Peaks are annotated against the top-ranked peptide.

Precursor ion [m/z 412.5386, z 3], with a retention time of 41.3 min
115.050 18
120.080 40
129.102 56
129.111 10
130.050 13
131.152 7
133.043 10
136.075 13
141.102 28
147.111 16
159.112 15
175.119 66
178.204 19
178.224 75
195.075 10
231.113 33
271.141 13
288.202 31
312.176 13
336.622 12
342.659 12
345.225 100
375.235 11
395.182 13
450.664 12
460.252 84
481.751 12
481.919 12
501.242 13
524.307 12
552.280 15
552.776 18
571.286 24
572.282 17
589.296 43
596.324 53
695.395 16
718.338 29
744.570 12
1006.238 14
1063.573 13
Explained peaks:
  175.119 y1
  288.202 y2
  345.225 y3
  460.252 y4
  589.296 y5
  718.338 y6
  571.286 y5-H2O
  501.242 b3-NH3
  120.080 immonium F
Proposed peptide: QFK(gg)EEDGLR
Match probability: 99%
Molecular formula: C52H82N16O19
Theoretical neutral mass: 1234.5942 Da
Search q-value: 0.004
Organism: Homo sapiens
Order not shown by the fragments: Q1-K3

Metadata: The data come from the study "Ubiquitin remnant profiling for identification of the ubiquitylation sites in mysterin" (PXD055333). The sample was obtained from Homo sapiens. Recorded for this sample: strain: HEK293T; material: cells; extract: K-ε-GG ubiquitin remnant peptide enrichment. The digesting enzyme was trypsin. The spectra come from Orbitrap Fusion Lumos, and fragmentation was by HCD.